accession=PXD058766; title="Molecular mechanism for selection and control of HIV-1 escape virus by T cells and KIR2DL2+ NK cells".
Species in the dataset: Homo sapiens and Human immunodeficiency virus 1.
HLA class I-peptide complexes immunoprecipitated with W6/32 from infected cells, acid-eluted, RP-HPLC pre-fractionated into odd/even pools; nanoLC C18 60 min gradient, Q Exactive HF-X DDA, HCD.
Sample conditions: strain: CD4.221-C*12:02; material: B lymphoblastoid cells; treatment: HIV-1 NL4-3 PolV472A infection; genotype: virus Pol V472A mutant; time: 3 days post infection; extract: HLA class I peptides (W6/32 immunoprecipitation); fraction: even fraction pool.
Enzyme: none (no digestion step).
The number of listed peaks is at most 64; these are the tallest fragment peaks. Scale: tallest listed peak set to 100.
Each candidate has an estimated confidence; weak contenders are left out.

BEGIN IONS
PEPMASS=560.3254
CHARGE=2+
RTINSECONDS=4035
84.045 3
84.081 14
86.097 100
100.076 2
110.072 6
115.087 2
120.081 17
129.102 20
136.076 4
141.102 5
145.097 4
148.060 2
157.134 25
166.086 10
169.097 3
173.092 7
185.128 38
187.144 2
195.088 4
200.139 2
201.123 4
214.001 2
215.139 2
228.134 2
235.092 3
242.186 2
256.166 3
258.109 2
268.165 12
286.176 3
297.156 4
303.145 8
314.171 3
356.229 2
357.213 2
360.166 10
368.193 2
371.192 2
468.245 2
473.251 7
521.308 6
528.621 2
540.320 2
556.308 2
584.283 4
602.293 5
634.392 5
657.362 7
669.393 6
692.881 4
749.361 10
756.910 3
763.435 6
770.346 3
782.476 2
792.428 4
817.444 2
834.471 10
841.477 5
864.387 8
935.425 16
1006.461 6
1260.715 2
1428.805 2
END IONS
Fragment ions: imm. E-H2O = 84.045; imm. K-NH3 = 84.081; imm. L/I = 86.097; imm. F = 120.081; a2 = 145.097; y1 = 166.086; b2 = 173.092; int. TI-CO = 187.144; int. NL-CO = 200.139; int. TI = 215.139; int. NL = 228.134; int. IK = 242.186; b3-H2O = 268.165; b3 = 286.176; int. IAE = 314.171; int. IKN = 356.229; b4 = 357.213; b5-H2O = 468.245; y4 = 521.308; y5 = 634.392; y6 = 763.435; y7-NH3 = 817.444; y7 = 834.471; b8 = 841.477
Sequence: ATIAEIKNLF
Estimated confidence: 0.99
Modifications: none
Molecular formula: C52H86N12O15
Mass error: +2.4 ppm
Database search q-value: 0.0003
Source protein: Very-long-chain enoyl-CoA reductase (TECR, Q9NZ01)
Protein's organism: Homo sapiens
Precursor neutral mass: 1118.636 Da
Residues the ladder does not order: A1-T2, K7-N8
Looks chimeric with: LAADFEIGHF, 2+, precursor 560.28. Ions: b2 = 185.128; b3 = 256.166; y2 = 303.145; y3 = 360.166; b4 = 371.192; y4 = 473.251; y5 = 602.293; y6 = 749.361; y7 = 864.387; y8 = 935.425; y9 = 1006.461